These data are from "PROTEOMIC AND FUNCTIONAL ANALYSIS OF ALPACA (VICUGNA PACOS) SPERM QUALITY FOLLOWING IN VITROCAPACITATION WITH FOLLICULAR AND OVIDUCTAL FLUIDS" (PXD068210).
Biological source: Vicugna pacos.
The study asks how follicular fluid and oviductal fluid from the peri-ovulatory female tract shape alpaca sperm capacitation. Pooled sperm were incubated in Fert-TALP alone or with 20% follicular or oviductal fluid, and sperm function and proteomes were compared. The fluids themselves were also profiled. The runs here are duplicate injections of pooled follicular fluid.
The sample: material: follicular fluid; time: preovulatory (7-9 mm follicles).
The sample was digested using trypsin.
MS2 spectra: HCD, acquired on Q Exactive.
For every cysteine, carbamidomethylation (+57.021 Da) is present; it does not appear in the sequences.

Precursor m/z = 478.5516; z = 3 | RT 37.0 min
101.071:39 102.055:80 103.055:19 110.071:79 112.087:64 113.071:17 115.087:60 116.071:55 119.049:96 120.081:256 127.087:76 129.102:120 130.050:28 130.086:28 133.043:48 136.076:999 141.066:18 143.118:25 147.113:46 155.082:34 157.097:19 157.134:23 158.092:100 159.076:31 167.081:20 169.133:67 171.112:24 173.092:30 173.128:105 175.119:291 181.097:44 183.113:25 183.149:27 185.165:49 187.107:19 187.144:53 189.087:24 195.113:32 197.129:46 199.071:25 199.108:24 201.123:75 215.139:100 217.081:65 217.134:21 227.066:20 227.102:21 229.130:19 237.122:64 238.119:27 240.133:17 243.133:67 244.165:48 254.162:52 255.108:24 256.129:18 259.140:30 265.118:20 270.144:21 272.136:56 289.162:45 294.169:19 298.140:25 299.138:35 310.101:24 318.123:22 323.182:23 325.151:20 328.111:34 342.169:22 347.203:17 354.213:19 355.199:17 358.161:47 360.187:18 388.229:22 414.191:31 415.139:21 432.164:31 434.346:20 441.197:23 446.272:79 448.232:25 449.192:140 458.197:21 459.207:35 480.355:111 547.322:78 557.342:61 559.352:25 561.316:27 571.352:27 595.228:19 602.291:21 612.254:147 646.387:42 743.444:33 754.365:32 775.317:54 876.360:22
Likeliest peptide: LEDTVTYYCNR
Estimated probability: 0.99
Modifications: only the fixed ones
Precursor mass error: +2.6 ppm
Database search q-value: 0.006
Source protein: Complement factor B (CFB, A0A6I9ILQ5)
Position in protein: 183-193
Species: Vicugna pacos
Observed mass: 1432.633 Da
Order not fixed by the main ion series: L1-E2
Matched peaks: 136.08: imm Y, 175.12: y1, 612.25: y4, 449.19: y3, 215.14: a2, 158.09: y1-NH3, 102.06: imm E, 243.13: b2, 112.09: imm R-NH3, 272.14: y2-NH3, 775.32: y5, 133.04: imm C(cam), 358.16: b3, 289.16: y2, 459.21: b4, 432.16: y3-NH3, 441.20: b4-H2O, 876.36: y6, 595.23: y4-NH3